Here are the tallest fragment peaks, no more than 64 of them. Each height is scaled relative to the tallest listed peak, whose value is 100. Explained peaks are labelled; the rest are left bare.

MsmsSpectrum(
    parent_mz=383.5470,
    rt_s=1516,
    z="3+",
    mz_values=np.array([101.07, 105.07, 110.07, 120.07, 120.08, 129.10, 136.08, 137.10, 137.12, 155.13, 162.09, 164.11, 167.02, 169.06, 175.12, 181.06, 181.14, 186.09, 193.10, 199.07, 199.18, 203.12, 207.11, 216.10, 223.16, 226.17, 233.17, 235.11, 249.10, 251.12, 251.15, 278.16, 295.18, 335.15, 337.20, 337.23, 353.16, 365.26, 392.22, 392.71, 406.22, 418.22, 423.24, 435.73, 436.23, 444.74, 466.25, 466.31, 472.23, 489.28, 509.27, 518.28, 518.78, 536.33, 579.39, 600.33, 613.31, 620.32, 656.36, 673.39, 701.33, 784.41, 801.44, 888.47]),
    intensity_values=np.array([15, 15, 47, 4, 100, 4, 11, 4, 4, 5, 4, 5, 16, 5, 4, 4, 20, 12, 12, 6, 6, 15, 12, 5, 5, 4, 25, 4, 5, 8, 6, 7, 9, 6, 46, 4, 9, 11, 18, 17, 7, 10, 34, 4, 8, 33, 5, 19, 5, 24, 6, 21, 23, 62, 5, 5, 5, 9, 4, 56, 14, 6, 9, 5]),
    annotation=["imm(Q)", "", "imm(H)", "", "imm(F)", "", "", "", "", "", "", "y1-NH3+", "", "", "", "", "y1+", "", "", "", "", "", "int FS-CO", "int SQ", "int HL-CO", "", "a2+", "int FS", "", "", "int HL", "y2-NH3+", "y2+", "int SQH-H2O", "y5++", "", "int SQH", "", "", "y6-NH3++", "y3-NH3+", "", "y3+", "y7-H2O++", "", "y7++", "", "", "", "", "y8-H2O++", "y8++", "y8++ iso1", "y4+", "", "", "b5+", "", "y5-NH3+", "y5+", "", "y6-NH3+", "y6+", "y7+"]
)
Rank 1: IFSQHLQNR[Label:13C(6)]
How sure: 0.99
Modifications: a heavy SILAC label on R9; Elemental formula: C44[13C]6H79N17O14; Bond coverage: 8 of 8; Protein: Presequence protease, mitochondrial (PITRM1, Q5JRX3); Observed mass: 1147.619 Da; Residues whose order the peaks leave open: none

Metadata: Biological source: Homo sapiens. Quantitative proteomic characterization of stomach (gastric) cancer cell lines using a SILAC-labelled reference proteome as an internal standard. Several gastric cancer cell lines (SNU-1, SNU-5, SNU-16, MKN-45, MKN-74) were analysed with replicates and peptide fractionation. Experimental condition: strain: SNU-1; material: cells; health: stomach cancer; fraction: fraction 7. Digested with trypsin. Note that the data were acquired on Q Exactive with HCD fragmentation.